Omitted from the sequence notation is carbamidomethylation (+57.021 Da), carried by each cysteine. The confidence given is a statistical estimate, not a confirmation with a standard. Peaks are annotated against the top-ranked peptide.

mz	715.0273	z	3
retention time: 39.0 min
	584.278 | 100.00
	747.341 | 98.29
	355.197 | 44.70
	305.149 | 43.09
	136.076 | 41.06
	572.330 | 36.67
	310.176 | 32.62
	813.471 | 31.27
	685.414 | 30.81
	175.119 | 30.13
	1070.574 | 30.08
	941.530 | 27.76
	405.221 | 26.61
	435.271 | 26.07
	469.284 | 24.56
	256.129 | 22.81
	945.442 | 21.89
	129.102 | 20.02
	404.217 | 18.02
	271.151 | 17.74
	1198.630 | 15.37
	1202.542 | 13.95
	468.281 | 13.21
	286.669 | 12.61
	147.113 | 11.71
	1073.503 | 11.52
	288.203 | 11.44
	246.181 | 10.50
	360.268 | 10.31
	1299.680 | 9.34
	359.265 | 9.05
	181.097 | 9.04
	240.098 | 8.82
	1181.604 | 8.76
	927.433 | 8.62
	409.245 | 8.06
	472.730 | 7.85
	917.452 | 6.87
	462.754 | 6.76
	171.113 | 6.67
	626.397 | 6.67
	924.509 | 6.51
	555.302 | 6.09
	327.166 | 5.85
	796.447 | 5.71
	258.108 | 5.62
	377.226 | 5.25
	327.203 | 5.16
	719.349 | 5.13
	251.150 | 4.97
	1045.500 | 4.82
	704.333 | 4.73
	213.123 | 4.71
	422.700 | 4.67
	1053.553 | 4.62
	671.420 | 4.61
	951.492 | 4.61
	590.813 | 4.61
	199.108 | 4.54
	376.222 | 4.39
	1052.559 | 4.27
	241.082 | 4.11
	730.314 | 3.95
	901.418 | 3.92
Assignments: 175.119 [y1+]; 288.203 [y2+]; 435.271 [y3+]; 572.330 [y4+]; 286.669 [y4++]; 685.414 [y5+]; 813.471 [y6+]; 941.530 [y7+]; 1070.574 [y8+]; 1198.630 [y9+]; 1299.680 [y10+]; 271.151 [b2+]; 584.278 [b5+]; 747.341 [b6+]; 422.700 [b7++]; 945.442 [b8+]; 1073.503 [b9+]; 1202.542 [b10+]; 555.302 [y4-NH3+]; 796.447 [y6-NH3+]; 924.509 [y7-NH3+]; 462.754 [y7-NH3++]; 1052.559 [y8-H2O+]; 1053.553 [y8-NH3+]; 1181.604 [y9-NH3+]; 590.813 [y9-H2O++]; 730.314 [b6-NH3+]; 927.433 [b8-H2O+]; 719.349 [a6+]; 917.452 [a8+]; 1045.500 [a9+]; 171.113 [int. PT-CO]; 181.097 [int. PT-H2O]; 199.108 [int. PT]; 240.098 [int. QE-H2O]; 251.150 [int. LH]; 258.108 [int. QE]; 327.166 [int. PTQ]; 136.076 [immonium Y]
Match: (+43.01)-ARPTDYPTQEQQLHFIR
Confidence: 0.99
Mods: carbamylation on the N-terminus; Formula: C94H143N29O29; Precursor mass error: -0.3 ppm; Matched intensity: 66%; Bonds covered: 13 of 16; Source protein: Choline/ethanolamine kinase (CHKB, Q9Y259); Organism: Homo sapiens; Stretches of unproven order: A1-R2, P3-D5

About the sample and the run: This one is from Homo sapiens. The sample: clinical group: histologically normal; time: adult; material: natural killer cells; extract: basic reversed-phase peptide fractionation; method: basic reversed-phase fractionation, LTQ Orbitrap Elite; fraction: 12. Enzyme used for proteolysis: trypsin. The fragmentation method was HCD.